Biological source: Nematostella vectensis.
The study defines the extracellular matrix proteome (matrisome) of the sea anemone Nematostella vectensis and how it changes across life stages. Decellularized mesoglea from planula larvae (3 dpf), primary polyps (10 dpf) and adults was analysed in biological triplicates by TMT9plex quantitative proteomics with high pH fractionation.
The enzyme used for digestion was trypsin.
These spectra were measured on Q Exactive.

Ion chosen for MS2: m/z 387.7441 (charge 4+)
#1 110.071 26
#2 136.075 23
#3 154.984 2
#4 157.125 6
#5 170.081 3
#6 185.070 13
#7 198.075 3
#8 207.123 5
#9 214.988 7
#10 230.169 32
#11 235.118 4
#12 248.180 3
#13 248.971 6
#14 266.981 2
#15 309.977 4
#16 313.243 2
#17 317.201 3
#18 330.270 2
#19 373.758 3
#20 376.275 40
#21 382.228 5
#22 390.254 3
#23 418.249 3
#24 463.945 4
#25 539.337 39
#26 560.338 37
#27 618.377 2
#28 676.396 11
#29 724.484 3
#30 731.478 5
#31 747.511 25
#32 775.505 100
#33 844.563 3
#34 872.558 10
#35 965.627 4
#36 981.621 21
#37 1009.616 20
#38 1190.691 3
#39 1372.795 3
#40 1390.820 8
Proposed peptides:
1. [TMT6plex]-STK[TMT6plex]PHYK[TMT6plex] (0.99)
Formula: C63[13C]12H121N14[15N]3O17 | Error: +2.1 ppm | Matched intensity: 74% | Bond coverage: 6 of 6 | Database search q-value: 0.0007 | Protein's organism: Nematostella vectensis | Neutral mass: 1546.947 Da | Order not fixed by the main ion series: none
Ion assignments:
#1 110.071 26 <immonium H>
#2 136.075 23 <immonium Y>
#3 154.984 2 <none>
#4 157.125 6 <none>
#5 170.081 3 <none>
#6 185.070 13 <none>
#7 198.075 3 <none>
#8 207.123 5 <int. PH-CO>
#9 214.988 7 <none>
#10 230.169 32 <whole tag>
#11 235.118 4 <int. PH>
#12 248.180 3 <none>
#13 248.971 6 <none>
#14 266.981 2 <none>
#15 309.977 4 <none>
#16 313.243 2 <none>
#17 317.201 3 <b(1)>
#18 330.270 2 <none>
#19 373.758 3 <none>
#20 376.275 40 <y(1)>
#21 382.228 5 <none>
#22 390.254 3 <a(2)>
#23 418.249 3 <b(2)>
#24 463.945 4 <none>
#25 539.337 39 <y(2)>
#26 560.338 37 <none>
#27 618.377 2 <none>
#28 676.396 11 <y(3)>
#29 724.484 3 <none>
#30 731.478 5 <none>
#31 747.511 25 <a(3)>
#32 775.505 100 <b(3)>
#33 844.563 3 <a(4)>
#34 872.558 10 <b(4)>
#35 965.627 4 <none>
#36 981.621 21 <a(5)>
#37 1009.616 20 <b(5)>
#38 1190.691 3 <none>
#39 1372.795 3 <none>
#40 1390.820 8 <none>